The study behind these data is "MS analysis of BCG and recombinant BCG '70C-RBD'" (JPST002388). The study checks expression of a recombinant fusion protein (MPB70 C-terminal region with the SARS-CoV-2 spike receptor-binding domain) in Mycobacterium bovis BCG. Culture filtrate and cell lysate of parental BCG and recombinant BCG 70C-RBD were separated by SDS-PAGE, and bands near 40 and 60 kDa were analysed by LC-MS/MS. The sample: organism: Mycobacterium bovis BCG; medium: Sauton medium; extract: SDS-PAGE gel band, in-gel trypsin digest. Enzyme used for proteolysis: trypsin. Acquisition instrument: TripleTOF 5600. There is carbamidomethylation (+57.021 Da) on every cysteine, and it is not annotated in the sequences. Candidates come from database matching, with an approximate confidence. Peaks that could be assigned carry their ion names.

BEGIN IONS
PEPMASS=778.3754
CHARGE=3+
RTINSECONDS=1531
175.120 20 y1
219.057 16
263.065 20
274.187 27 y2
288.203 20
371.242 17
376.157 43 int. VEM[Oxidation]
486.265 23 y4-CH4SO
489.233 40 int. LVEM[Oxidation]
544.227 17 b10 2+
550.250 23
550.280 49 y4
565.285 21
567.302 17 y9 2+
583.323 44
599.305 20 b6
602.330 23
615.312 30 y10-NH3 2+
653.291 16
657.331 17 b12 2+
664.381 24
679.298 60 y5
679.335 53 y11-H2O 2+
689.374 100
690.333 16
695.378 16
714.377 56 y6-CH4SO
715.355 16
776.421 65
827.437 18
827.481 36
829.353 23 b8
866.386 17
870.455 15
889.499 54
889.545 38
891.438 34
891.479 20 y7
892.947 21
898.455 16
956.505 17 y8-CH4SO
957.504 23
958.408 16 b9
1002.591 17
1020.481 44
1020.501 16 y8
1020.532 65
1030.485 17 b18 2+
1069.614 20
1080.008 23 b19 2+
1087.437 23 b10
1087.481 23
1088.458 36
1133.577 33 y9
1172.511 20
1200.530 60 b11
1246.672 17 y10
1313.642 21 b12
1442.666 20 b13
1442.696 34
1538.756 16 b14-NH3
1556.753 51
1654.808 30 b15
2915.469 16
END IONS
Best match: NKADAVDDEELLELVEM[Oxidation]EVR (0.99)
Mods: oxidation on M17; Molecular formula: C97H161N25O39S; Calculated mass: 2332.1104 Da; Precursor mass error: -2.6 ppm; Backbone bonds with an ion: 11 of 19; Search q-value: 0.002; Termini: one end was not made by the enzyme